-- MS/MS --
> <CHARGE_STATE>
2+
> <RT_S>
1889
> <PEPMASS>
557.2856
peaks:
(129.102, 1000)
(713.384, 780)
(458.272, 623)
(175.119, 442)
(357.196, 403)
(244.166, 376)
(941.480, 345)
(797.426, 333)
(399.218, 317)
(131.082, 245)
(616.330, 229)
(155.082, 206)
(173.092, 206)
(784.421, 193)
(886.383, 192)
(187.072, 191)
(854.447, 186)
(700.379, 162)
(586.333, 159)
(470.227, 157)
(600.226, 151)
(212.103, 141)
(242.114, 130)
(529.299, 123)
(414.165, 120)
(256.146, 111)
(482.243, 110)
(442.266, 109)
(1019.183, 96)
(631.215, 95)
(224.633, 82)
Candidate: ATSGPNQPSVR - near certain
Modifications: none; Molecular formula: C45H76N16O17; Monoisotopic mass: 1112.5574 Da; Mass error: -0.7 ppm; Matched intensity: 39%; Bonds covered: 7 of 10; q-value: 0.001; Protein match: Y-box-binding protein 3 (YBX3, P16989); Location: 316-326; Organism: Homo sapiens; Termini: one end was not made by the enzyme; Order not shown by the fragments: A1-T2, P8-V10
Fragment matches: 155.082 = b2-H2O; 173.092 = b2; 175.119 = y1; 242.114 = b3-H2O; 399.218 = y7^2; 458.272 = y4; 586.333 = y5; 700.379 = y6; 797.426 = y7; 854.447 = y8; 941.480 = y9

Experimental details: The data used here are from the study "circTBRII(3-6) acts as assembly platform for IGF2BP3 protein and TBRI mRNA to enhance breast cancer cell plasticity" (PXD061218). The biological material was derived from Homo sapiens. The sample: strain: MDA-MB-231; material: cell lysate; extract: RNA pull-down with biotinylated antisense probe, on-bead tryptic digest. Proteolysis was carried out with trypsin. The fragmentation method was HCD, and the measurements were made on Orbitrap Exploris 480.